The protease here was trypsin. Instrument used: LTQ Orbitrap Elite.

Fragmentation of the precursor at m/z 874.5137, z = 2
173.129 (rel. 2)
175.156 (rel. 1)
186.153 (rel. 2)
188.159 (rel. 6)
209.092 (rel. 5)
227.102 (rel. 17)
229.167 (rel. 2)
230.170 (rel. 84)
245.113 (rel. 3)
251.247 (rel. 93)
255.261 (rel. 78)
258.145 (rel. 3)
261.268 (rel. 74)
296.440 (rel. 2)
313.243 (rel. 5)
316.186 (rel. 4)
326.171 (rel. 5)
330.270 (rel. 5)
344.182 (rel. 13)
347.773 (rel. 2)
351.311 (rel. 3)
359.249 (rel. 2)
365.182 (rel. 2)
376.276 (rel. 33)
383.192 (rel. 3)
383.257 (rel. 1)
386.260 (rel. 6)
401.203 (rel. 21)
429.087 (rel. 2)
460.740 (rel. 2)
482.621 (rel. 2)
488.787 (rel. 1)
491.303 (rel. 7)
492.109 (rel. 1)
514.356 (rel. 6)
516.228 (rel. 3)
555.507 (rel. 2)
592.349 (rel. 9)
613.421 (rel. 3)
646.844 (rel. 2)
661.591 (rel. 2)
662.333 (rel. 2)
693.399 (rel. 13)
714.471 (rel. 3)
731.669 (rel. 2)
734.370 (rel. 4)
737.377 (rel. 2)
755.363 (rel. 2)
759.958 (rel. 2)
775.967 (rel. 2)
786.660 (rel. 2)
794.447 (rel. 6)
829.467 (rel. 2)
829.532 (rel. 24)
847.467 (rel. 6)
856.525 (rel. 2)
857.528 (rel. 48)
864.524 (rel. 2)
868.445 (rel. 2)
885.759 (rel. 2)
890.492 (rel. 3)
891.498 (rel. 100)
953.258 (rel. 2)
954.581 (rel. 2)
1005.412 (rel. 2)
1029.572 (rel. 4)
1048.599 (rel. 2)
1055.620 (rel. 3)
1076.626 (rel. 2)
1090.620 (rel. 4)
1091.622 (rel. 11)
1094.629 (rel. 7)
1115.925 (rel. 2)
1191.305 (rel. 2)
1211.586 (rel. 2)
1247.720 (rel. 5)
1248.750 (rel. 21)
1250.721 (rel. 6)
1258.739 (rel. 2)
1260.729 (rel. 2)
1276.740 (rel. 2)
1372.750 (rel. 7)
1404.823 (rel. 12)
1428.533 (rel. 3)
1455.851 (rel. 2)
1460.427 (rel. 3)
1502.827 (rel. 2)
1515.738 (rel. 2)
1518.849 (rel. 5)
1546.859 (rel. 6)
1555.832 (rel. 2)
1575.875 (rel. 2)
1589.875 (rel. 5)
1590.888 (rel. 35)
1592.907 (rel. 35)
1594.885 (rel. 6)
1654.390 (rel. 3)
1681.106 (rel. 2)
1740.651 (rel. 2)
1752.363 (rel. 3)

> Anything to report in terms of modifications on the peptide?
Yes, the following: acetylation on the N-terminus, a TMT 6/10/11-plex tag on K6 and a TMT 6/10/11-plex tag on K12.

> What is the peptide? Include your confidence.
[Acetyl]-TTVGVK[TMT6plex]PTTTDK[TMT6plex] (secure)

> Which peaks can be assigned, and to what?
b2-H2O = 227.102 | intact tag = 230.170 | b2 = 245.113 | internal-TVG = 258.145 | a3 = 316.186 | b3-H2O = 326.171 | b3 = 344.182 | y1-NH3 = 359.249 | y1 = 376.276 | b4-H2O = 383.192 | b4 = 401.203 | y2 = 491.303 | internal-GVK[TMT6plex] = 514.356 | internal-PTTTD = 516.228 | y3 = 592.349 | internal-VGVK[TMT6plex] = 613.421 | y4 = 693.399 | y5 = 794.447 | a6 = 829.532 | b6 = 857.528 | y6 = 891.498 | b7 = 954.581 | b8 = 1055.620 | y7 = 1248.750 | b11 = 1372.750

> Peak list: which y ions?
y1, y2, y3, y4, y5, y6 and y7.

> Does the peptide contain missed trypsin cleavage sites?
No, none.

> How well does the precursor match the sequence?
Theoretical m/z 874.5139; mass error -0.3 ppm.